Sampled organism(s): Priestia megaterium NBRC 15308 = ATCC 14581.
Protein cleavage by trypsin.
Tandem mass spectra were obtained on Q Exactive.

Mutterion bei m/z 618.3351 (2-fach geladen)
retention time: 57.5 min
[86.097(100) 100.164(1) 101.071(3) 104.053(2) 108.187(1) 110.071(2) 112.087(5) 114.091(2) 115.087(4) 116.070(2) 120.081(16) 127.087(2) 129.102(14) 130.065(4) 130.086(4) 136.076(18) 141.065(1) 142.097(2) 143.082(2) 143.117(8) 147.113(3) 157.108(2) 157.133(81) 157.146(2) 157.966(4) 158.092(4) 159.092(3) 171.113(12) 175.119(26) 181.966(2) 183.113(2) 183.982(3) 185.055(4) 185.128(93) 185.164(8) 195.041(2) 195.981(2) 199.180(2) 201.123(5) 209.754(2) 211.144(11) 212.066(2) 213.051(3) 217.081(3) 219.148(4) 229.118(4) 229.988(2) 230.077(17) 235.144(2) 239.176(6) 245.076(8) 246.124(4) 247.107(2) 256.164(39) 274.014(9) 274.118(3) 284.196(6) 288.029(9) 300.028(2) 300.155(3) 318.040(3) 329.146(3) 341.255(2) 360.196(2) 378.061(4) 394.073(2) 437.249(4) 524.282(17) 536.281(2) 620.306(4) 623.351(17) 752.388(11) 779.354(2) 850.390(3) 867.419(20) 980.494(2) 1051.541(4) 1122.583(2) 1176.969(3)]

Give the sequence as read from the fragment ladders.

The precursor ion (m/z 618.3351, charge 2+) has a neutral mass of 1234.656 Da.

y ions: C-terminus first, starting mass water plus a proton (19.018):
y1 175.119: +156.101 = R
y3 437.249: +262.130 = possibly V + Y
y4 524.282: +87.033 = S
y5 623.351: +99.069 = V
y6 752.388: +129.037 = E
y7 867.419: +115.031 = D
y9 1051.541: +184.122 = possibly A + L/I
y10 1122.583: +71.042 = A
From the last y ion to the whole peptide (MH+): 113.08 = L/I

Start at 1.007 (a proton) and follow the b series from the N-terminus:
b2 185.128: +184.121 = possibly A + L/I
b3 256.164: +71.036 = A

From b 256.164, y 867.419 and the neutral mass: 113.09 = L/I

These steps get as far as LAALDEVS<262.130>R, leaving the gaps open. Any L could be I.

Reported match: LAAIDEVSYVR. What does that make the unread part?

The gap of 262.130 is YV, calculated 262.132.
The whole peptide comes to 1234.656 Da, against 1234.656 measured.

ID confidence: 99%
Annotation: immonium L/I = 86.10, immonium R-NH3 = 112.09, int(AA-CO) = 115.09, immonium Y = 136.08, int(AA) = 143.08, y1-H2O = 157.11, a2 = 157.13, y1-NH3 = 158.09, y1 = 175.12, b2 = 185.13, int(ID-CO) = 201.12, int(DE-CO) = 217.08, int(ID) = 229.12, int(DE) = 245.08, b3 = 256.16, int(AID) = 300.16, y3 = 437.25, y4 = 524.28, y5 = 623.35, y6 = 752.39, y7-NH3 = 850.39, y7 = 867.42, y9 = 1051.54, y10 = 1122.58